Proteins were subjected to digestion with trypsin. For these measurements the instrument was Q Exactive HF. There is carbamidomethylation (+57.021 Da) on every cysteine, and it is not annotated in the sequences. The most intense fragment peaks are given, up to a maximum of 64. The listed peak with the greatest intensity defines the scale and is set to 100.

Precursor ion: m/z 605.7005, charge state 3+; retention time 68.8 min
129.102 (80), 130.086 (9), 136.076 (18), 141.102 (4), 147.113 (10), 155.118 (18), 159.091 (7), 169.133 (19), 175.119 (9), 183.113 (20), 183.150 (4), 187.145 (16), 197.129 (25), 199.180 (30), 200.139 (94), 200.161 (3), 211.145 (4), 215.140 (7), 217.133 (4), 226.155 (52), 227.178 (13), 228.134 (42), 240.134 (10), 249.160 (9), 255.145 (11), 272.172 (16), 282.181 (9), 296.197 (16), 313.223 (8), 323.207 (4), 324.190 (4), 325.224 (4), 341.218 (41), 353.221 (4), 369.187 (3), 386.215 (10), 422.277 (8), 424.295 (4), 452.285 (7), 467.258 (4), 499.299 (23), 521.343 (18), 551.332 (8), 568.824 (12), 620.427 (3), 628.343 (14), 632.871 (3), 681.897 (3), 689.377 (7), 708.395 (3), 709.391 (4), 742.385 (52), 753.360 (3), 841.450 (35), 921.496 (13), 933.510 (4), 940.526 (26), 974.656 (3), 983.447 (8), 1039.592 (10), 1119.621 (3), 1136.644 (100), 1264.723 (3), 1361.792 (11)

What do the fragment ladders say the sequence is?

The precursor has m/z 605.7005 and charge 3+, which gives a neutral mass of 1814.080 Da.

y series, C-terminal residue first, counted from water plus a proton (19.018):
y1 175.119: +156.101 = R
y2 272.172: +97.053 = P
y3 386.215: +114.043 = N
y4 499.299: +113.084 = L/I
y5 628.343: +129.044 = E
y6 742.385: +114.042 = N
y7 841.450: +99.065 = V
y8 940.526: +99.076 = V
y9 1039.592: +99.066 = V
y10 1136.644: +97.052 = P
y12 1361.792: +225.148 = a gap consistent with K + P
Between the last y ion and the whole peptide (MH+): 453.29 = an unassigned stretch

We read the b series from the N-terminus, starting from a proton (1.007):
b2 228.134: +227.127 = a gap consistent with A + R, or L/I + N, or Q + V
b3 341.218: +113.084 = L/I

Joining the ladders at b 341.218 and y 1361.792: 113.08 = L/I

Putting the steps together: [227.127]LL[225.148]PVVVNELNPR. This is not a full sequence. L is written for L/I.

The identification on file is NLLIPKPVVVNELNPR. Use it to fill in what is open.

227.127 Da is NL, whose residues add up to 227.127.
225.148 Da is PK, whose residues add up to 225.148.
Calculated mass 1814.078 Da; observed 1814.080 Da.

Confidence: 99%
Peak labels: 169.13 [internal PV-CO]; 175.12 [y(1)]; 183.15 [internal IP-CO]; 197.13 [internal PV]; 199.18 [internal LL-CO]; 200.14 [a(2)]; 211.15 [internal IP]; 226.16 [internal PK]; 227.18 [internal LL]; 228.13 [b(2)]; 255.15 [y(2)-NH3]; 272.17 [y(2)]; 296.20 [internal PVV]; 313.22 [a(3)]; 323.21 [b(3)-H2O]; 324.19 [b(3)-NH3]; 325.22 [internal KPV]; 341.22 [b(3)]; 369.19 [y(3)-NH3]; 386.22 [y(3)]; 422.28 [internal PKPV]; 424.30 [internal KPVV]; 499.30 [y(4)]; 521.34 [internal PKPVV]; 568.82 [y(10)(2+)]; 628.34 [y(5)]; 632.87 [y(11)(2+)]; 742.39 [y(6)]; 841.45 [y(7)]; 940.53 [y(8)]; 1039.59 [y(9)]; 1119.62 [y(10)-NH3]; 1136.64 [y(10)]; 1361.79 [y(12)]